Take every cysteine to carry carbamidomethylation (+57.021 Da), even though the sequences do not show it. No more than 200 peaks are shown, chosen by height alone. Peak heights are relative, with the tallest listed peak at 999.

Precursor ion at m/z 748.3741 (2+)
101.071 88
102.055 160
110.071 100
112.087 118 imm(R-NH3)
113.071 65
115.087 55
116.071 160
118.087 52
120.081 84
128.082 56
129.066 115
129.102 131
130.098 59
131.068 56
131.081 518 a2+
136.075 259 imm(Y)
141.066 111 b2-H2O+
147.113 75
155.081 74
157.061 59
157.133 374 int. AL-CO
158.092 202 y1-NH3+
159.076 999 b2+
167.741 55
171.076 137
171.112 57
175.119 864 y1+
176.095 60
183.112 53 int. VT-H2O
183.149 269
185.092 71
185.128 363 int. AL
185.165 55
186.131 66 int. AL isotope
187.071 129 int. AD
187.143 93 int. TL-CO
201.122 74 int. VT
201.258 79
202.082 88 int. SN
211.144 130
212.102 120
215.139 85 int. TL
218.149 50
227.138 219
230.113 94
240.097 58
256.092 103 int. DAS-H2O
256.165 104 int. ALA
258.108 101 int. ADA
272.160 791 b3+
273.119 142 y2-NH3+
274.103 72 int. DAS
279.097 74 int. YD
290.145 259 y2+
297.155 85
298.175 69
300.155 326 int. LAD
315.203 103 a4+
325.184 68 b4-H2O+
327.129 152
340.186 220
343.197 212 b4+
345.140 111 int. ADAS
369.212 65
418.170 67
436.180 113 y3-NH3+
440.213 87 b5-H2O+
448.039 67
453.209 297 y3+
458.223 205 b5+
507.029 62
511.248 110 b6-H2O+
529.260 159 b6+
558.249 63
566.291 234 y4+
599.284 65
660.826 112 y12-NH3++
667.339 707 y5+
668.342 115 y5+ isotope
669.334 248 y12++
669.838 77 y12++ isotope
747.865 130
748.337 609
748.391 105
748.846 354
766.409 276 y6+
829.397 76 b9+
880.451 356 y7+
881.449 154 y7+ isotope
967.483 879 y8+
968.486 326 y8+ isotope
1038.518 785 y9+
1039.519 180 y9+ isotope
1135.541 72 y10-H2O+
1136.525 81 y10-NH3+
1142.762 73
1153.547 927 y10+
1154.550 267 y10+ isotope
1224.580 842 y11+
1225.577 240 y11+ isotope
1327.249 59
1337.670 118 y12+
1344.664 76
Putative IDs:
  SALADASNVTLYDR - 99%
Modifications: none | Monoisotopic mass: 1494.7314 Da | Error: +1.5 ppm | Share of listed intensity explained: 74% | Backbone bonds with an ion: 12 of 13 | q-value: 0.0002 | Protein: Prion-like-, putative (Bma-ketn-1, A0A4E9FQM8) | Position in protein: 979-992 | Observed mass: 1494.734 Da | Order taken from the database: S1-A2

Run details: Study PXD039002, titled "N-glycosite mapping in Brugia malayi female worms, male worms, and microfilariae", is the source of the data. The material is from Brugia malayi. Sample conditions: material: whole worms; time: adult male; treatment: PNGase F deglycosylation in 18O water; extract: total tryptic peptides (no enrichment). The peptides result from digestion with trypsin. The data come from Q Exactive.